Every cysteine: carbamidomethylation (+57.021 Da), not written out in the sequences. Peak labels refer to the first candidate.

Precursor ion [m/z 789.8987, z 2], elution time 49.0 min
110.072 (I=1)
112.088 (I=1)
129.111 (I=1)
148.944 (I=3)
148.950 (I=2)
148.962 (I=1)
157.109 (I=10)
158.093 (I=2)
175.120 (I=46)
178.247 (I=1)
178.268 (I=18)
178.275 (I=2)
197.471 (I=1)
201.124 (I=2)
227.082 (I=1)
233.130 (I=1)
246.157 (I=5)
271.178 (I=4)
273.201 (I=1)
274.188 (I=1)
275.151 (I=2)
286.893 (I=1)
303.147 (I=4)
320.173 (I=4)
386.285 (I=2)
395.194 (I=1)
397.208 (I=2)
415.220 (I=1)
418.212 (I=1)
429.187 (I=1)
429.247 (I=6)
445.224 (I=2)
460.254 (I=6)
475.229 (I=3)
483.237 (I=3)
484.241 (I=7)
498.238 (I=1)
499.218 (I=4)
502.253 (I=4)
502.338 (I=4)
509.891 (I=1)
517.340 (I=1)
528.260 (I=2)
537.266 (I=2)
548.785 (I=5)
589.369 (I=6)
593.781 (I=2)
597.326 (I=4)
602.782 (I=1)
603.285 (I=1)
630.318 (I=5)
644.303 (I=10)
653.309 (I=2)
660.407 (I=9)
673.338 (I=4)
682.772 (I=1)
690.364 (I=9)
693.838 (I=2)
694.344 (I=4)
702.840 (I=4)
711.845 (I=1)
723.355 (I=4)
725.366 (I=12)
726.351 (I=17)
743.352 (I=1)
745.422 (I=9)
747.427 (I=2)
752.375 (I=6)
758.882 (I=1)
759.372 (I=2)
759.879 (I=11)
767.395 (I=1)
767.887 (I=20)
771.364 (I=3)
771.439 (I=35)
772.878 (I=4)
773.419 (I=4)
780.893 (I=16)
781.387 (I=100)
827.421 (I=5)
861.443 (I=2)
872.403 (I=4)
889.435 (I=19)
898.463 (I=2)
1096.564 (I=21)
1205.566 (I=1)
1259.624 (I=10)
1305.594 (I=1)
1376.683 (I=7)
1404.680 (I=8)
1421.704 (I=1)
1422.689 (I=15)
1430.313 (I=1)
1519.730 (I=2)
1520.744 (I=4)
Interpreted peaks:
y1 +R	175.120
y2 +V	274.188
y6	690.364
y7 +H	827.421
y8 +A	898.463
y10 +PT	1096.564
y10^2	548.785
y11 +Y	1259.624
y11^2	630.318
y12 +Y	1422.689
y12^2	711.845
b2 +RY	320.173
b3 +Y	483.237
b6 +PTA	752.375
b7 +H	889.435
b7^2	445.224
b9^2 +PS	537.266
b10^2 +M	602.782
b11^2 +T	653.309
b12 +V	1404.680
b12^2	702.840
y1-H2O	157.109
y1-NH3	158.093
y6-NH3	673.338
b2-NH3	303.147
b7-NH3	872.403
b9-H2O^2	528.260
b10-H2O^2	593.781
b11-H2O^2	644.303
b12-H2O^2	693.838
a7	861.443
a12	1376.683
p-H2O^2	780.893
p-NH3^2	781.387
int TV	201.124
immonium H	110.072
immonium R-NH3	112.088
b10^2 isotope	603.285
Best candidate: RYYPTAHPSMTVR [secure, 99%]
Modified residues: none
Elemental formula: C70H107N21O19S
Calculated monoisotopic mass: 1577.7773 Da
Bond coverage: 10 of 12
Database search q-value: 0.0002
Source protein: Cytochrome P450 monooxygenase protein (RHE_PD00249, Q8KLD6)
Protein positions: 431-443

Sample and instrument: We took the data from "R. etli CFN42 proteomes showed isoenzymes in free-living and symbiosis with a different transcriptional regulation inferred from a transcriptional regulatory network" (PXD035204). organism=Rhizobium etli CFN 42. Experimental condition: strain: CFN42; material: bacteroids from root nodules; setting: symbiosis with Phaseolus vulgaris; time: 18 days post-inoculation. Enzyme: trypsin. The spectra come from LTQ, and fragmentation was by HCD.